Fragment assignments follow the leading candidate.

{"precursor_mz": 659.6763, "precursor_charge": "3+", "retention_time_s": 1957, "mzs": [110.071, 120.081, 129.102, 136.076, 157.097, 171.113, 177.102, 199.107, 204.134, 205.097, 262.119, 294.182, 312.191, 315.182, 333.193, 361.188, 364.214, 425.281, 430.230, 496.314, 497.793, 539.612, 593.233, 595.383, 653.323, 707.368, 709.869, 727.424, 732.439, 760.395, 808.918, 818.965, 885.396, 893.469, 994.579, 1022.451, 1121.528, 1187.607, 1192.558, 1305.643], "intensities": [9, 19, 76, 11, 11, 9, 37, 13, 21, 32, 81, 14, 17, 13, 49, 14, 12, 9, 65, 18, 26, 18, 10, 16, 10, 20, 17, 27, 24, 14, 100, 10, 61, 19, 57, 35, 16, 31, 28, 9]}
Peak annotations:
204.134 y2
430.230 y4
885.396 y8
1022.451 y9
1121.528 y10
1192.558 y11
1305.643 y12
653.323 y12++
709.869 y13++
760.395 y14++
808.918 y15++
205.097 b2
262.119 b3
361.188 b4
129.102 y1-H2O
177.102 a2
333.193 a4
157.097 internal GV
171.113 internal AV
199.107 internal PT
294.182 internal PTL-H2O
312.191 internal PTL
496.314 internal PTLIA
595.383 internal PTLIAV
110.071 imm(H)
120.081 imm(F)
Candidate sequences:
1. GFGVPTLIAVHPENDPEGK, 99%
Modifications: none
Calculated monoisotopic mass: 1976.0003 Da
Share of listed intensity explained: 73%
Bonds covered: 12 of 18
Neutral mass: 1976.007 Da

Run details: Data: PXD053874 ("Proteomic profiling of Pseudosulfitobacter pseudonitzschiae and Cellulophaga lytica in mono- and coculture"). The study covers Cellulophaga lytica and Pseudosulfitobacter pseudonitzschiae. Sample details: material: cells from agar colonies; medium: RMAR agar (1.2% agar). Proteins were subjected to digestion with trypsin. Fragment spectra were generated by HCD and measured on Orbitrap Exploris 480.